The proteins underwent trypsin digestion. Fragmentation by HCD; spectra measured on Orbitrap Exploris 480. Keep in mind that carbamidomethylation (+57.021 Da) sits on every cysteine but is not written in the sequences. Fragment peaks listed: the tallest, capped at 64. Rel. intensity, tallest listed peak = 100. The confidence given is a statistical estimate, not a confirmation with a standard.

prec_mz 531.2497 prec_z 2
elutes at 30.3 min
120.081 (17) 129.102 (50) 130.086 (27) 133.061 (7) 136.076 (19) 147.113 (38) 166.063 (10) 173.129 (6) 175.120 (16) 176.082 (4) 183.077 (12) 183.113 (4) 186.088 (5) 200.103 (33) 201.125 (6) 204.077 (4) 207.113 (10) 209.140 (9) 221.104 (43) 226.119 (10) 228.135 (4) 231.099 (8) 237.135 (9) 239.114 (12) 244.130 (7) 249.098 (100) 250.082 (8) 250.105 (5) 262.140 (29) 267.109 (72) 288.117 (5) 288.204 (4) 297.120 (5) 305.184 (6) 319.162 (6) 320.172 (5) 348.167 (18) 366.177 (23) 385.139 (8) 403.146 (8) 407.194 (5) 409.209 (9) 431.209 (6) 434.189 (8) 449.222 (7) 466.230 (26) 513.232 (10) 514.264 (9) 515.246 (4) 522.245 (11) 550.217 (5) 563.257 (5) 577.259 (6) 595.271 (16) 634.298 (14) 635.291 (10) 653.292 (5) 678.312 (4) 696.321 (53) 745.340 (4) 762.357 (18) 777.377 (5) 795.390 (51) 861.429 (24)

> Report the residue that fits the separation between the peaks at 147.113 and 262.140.
The observed gap, 115.027, agrees with the residue mass of aspartate (D), 115.027.

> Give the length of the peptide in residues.
Length: 9 residues.

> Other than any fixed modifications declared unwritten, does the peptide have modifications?
Modifications to report: none.

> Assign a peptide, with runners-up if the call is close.
EHVTEGFDK
Estimated probability: 99%
Not ruled out: -

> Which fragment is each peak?
120.081 → Imm-F
129.102 → y1-H2O
130.086 → y1-NH3
147.113 → y1
173.129 → int. VT-CO
183.113 → int. VT-H2O
201.125 → int. VT
209.140 → int. HV-CO
231.099 → int. TE
237.135 → int. HV
239.114 → a2
244.130 → y2-H2O
249.098 → b2-H2O
262.140 → y2
267.109 → b2
288.117 → int. TEG
348.167 → b3-H2O
366.177 → b3
409.209 → y3
466.230 → y4
522.245 → parent-H2O(2+)
577.259 → y5-H2O
595.271 → y5
653.292 → b6
678.312 → y6-H2O
696.321 → y6
777.377 → y7-H2O
795.390 → y7

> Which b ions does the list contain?
b2, b3 and b6.

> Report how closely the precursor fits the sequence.
Taking 531.2485 as the calculated m/z, the error equals +2.2 ppm.

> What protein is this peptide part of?
Prostaglandin reductase 1 (778466, Q1HPR4), residues 306 to 314.